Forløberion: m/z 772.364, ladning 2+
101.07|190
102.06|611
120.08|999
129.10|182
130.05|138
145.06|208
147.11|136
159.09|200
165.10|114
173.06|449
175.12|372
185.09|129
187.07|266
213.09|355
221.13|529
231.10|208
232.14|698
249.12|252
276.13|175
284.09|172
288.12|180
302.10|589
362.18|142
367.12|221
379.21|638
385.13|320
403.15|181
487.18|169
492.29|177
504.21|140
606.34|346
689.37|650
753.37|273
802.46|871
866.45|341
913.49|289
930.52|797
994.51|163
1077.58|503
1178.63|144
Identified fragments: [(120.08, "imm(F)"), (802.46, "y7-CH4SO"), (930.52, "y8-CH4SO"), (232.14, "y2"), (689.37, "y6-CH4SO"), (379.21, "y3"), (102.06, "imm(E)"), (302.10, "b3"), (221.13, "TF-CO internal"), (1077.58, "y9-CH4SO"), (173.06, "b2"), (175.12, "y1"), (213.09, "ET-H2O internal"), (606.34, "y5"), (866.45, "y7"), (385.13, "b4-H2O"), (753.37, "y6"), (187.07, "GE internal"), (249.12, "TF internal"), (145.06, "a2"), (231.10, "ET internal"), (101.07, "imm(Q)"), (403.15, "b4"), (288.12, "GET internal"), (492.29, "y4"), (276.13, "FQ internal"), (284.09, "b3-H2O"), (994.51, "y8"), (1178.63, "y10-CH4SO"), (362.18, "y3-NH3")]
Assignment: DGETFQLM(ox)NLFGR (confident, 99%)
Monoisotopic mass: 1542.7137 Da; Share of listed intensity explained: 87%; Bonds covered: 11 of 12; Protein match: Alpha-2u globulin (Mup5, Q9JJI2); Location: 129-141

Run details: The sample under study is from Rattus norvegicus. Sample details: method: nanoLC-MS/MS, data-dependent acquisition, label-free. Proteolysis was carried out with trypsin.